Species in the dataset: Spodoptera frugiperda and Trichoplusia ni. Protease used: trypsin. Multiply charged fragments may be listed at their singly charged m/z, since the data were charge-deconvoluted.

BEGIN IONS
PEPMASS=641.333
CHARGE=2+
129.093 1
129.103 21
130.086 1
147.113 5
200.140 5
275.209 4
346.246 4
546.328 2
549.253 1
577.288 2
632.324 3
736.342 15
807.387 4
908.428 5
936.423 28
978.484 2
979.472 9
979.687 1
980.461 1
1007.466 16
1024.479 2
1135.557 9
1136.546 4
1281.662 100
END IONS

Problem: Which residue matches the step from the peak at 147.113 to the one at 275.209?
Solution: The gap amounts to 128.096; the matching residue is lysine (K) at residue mass 128.095.

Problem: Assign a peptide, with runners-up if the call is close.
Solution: RFPGYDAEAKK (prob. 0.99)

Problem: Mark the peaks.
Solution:
129.103	y1-H2O
130.086	y1-NH3
147.113	y1
275.209	y2
346.246	y3
546.328	y5
632.324	parent-H2O^2
736.342	b6
807.387	b7
908.428	a8
936.423	b8
978.484	y9
979.472	a9
1007.466	b9
1135.557	b10
1281.662	parent